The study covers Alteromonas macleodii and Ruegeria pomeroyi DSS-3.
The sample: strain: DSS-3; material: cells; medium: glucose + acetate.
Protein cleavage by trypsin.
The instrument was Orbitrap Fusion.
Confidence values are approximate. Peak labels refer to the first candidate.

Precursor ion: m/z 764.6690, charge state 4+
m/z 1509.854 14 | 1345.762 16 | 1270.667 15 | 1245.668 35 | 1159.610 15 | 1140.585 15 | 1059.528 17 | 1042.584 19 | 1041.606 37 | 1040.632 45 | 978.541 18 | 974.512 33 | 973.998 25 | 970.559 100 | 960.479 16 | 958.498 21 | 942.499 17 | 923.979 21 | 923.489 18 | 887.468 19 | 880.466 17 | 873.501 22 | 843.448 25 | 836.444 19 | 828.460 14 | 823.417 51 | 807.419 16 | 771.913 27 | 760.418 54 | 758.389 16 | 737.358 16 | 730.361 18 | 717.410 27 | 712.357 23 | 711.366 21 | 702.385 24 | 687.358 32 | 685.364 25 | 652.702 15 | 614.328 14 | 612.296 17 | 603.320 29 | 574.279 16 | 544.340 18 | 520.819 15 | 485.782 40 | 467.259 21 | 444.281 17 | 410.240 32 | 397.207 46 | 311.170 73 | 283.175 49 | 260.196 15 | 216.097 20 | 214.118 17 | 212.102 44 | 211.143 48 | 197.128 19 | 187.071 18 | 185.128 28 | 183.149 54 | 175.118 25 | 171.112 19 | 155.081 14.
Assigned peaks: y2 at 260.20, y5 at 544.34, y7 at 760.42, y8 at 873.50, y9 at 970.56, y9²⁺ at 485.78, y10 at 1041.61, y12 at 1245.67, b2 at 185.13, b7 at 730.36, b8 at 843.45, b9 at 942.50, b12 at 1270.67, b4-H2O at 397.21, b7-H2O at 712.36, b11-NH3 at 1140.59, int. PGG at 212.10, int. GGV at 214.12, int. PGGV at 311.17, int. PGGVV at 410.24, int. PGGVVG at 467.26, int. PLSEAN at 612.30
Best match: LAETLDSIVSQIMPGGVVGFAPLSEANVLK, high, 90%
Molecular formula: C137H227N33O43S
Explained intensity: 42%
Cleavages seen: 12 of 29
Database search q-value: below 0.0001
Protein match: AAA+ ATPase domain-containing protein (SPOA0124, Q5LLA2)
Position in protein: 750-779
Another precursor seems to contribute: VAAAQAAALRPFLAGTPLADLPLLSSVSPLK [z=4] - b2 at 171.11, y4 at 444.28, y7 at 717.41, y10 at 1040.63, b16 at 1509.85